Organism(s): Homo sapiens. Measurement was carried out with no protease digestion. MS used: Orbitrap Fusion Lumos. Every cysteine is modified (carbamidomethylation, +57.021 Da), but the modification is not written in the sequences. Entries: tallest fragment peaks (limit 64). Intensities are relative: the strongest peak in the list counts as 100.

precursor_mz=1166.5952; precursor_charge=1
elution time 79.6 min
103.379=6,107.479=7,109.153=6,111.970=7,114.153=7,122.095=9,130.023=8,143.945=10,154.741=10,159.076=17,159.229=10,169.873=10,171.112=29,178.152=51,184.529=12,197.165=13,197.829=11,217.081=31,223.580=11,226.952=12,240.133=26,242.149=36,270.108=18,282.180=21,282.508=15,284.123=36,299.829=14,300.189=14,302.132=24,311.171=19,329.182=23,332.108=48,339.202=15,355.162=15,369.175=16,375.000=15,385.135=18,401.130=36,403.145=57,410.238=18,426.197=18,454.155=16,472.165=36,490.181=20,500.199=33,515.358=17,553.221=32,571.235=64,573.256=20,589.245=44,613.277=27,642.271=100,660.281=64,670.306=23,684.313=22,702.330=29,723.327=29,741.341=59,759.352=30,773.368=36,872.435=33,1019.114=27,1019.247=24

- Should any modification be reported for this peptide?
  No, nothing to report.

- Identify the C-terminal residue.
  Tyrosine, i.e. Y.

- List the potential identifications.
  AVASEDSVLLY
Match probability: 99%
Next best: -

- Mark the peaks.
  b7-H2O	642.271
b7	660.281
b8-H2O	741.341
ASED internal	403.145
SED internal	332.108
DSV-H2O internal	284.123
b3	242.149
b9	872.435
b8	759.352
b2	171.112
DSV internal	302.132
b4	329.182
SVL-H2O internal	282.180
b6	573.256
SVL internal	300.189